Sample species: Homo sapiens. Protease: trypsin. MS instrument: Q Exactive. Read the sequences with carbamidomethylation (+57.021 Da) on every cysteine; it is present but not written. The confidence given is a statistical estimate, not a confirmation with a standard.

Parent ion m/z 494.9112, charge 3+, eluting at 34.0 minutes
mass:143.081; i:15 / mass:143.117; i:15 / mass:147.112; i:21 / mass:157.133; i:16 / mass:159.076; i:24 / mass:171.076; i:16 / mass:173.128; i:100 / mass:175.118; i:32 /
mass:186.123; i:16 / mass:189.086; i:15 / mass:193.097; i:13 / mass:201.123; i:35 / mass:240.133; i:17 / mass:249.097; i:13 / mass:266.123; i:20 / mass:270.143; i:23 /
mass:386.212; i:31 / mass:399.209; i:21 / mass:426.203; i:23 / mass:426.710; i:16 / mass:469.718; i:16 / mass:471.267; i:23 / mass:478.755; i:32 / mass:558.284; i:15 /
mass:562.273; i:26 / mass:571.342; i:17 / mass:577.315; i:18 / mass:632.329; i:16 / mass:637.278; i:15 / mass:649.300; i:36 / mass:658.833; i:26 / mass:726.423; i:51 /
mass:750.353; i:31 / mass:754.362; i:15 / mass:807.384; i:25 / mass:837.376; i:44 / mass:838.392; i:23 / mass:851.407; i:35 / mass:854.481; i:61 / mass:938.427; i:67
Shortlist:
1. TGVSTVTSTSYSHR (99%)
Chemical formula: C61H99N19O24
Precursor error: +0.5 ppm
Cleavages seen: 8 of 13
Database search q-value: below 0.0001
Protein's organism: Homo sapiens
Precursor neutral mass: 1481.712 Da
Fragment assignments: 175.12: y1, 399.21: y3, 562.27: y4, 649.30: y5, 750.35: y6, 837.38: y7, 938.43: y8, 469.72: y8^2, 159.08: b2, 240.13: b3-18